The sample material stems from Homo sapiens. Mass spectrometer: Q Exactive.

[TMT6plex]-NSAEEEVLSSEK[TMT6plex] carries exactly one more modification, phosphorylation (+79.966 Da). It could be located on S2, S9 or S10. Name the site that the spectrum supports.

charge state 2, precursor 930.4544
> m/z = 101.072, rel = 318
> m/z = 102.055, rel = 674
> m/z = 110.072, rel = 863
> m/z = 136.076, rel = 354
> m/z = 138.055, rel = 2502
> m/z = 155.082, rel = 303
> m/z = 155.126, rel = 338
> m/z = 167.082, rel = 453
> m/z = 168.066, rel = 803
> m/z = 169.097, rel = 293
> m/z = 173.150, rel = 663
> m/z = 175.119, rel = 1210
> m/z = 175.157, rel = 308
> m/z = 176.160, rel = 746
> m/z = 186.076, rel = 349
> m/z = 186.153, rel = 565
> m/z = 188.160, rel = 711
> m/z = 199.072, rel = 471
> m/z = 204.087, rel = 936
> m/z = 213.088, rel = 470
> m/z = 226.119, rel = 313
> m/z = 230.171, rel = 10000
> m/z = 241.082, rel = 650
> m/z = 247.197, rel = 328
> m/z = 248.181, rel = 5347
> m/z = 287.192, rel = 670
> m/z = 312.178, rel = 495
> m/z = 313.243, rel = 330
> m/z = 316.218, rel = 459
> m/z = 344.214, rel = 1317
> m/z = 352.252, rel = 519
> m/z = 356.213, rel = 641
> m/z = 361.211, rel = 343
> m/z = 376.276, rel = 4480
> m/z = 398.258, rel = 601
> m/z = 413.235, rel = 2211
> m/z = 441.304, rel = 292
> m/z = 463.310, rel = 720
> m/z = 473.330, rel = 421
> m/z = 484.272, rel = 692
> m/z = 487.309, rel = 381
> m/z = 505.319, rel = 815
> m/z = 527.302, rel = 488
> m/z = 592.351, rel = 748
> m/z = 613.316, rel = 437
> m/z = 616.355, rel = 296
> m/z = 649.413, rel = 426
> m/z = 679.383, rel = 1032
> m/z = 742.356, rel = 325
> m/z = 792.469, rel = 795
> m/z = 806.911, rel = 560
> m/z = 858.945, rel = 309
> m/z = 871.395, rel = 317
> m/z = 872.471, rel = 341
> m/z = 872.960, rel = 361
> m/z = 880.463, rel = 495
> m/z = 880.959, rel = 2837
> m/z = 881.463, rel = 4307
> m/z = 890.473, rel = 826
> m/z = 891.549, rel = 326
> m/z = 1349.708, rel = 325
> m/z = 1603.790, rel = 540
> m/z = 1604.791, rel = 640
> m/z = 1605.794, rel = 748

Site = S2; peptide = [TMT6plex]-NS[Phospho]AEEEVLSSEK[TMT6plex]. Evidence: y4 at 679.383, y5 at 792.469 and y10 at 1349.708. Fits S2. Does not fit S9. Placement on S2 fits y3 at 592.351, y4 at 679.383 and y5 at 792.469; placement on S10 does not.

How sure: 0.99
Peaks accounted for: tag ion at 230.171, y1 at 376.276, precursor-H3PO4++ at 881.463, b2-H3PO4 at 413.235, b1 at 344.214, y4 at 679.383, y2 at 505.319, y5 at 792.469, y3 at 592.351, b3-H3PO4 at 484.272, E immonium at 102.055, a1 at 316.218, b4-H3PO4 at 613.316, y2-H2O at 487.309, y10 at 1349.708, b5-H3PO4 at 742.356, b6-H3PO4 at 871.395